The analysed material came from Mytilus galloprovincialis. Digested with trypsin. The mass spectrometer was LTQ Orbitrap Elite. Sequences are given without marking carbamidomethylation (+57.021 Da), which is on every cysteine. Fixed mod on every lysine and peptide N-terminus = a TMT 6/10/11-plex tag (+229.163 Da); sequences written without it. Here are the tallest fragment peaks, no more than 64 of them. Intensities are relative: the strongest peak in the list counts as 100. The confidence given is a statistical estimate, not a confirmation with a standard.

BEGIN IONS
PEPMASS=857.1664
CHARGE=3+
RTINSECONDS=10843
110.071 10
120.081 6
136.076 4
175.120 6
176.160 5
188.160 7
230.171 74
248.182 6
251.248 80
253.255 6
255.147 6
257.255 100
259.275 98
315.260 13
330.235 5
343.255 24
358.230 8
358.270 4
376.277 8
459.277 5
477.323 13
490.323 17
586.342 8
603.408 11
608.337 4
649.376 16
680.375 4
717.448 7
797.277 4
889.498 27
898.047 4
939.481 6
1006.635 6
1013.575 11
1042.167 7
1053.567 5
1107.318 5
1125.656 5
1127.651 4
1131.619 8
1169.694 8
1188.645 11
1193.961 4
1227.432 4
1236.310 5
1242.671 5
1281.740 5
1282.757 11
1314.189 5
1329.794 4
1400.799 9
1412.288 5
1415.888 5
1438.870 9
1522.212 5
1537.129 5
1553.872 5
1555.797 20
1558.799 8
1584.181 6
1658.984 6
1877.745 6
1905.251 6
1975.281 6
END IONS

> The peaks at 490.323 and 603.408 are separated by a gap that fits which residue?
The difference is 113.085, which corresponds to leucine or isoleucine (L/I), residue mass 113.084.

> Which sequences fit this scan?
LFLNGDLEGVLYKGDTK 99%

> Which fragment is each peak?
230.171 -> whole tag, 889.498 -> b6, 343.255 -> b1, 490.323 -> b2, 649.376 -> y4, 315.260 -> a1, 477.323 -> y2, 1188.645 -> b9, 603.408 -> b3, 1400.799 -> b11, 1438.870 -> y9, 1169.694 -> y6, 1131.619 -> b8, 376.277 -> y1, 717.448 -> b4, 120.081 -> imm F, 1006.635 -> y5, 136.076 -> imm Y

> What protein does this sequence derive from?
Endoplasmic reticulum resident protein 29 (MGAL_10B002933, A0A8B6FHR2), residues 111 to 127.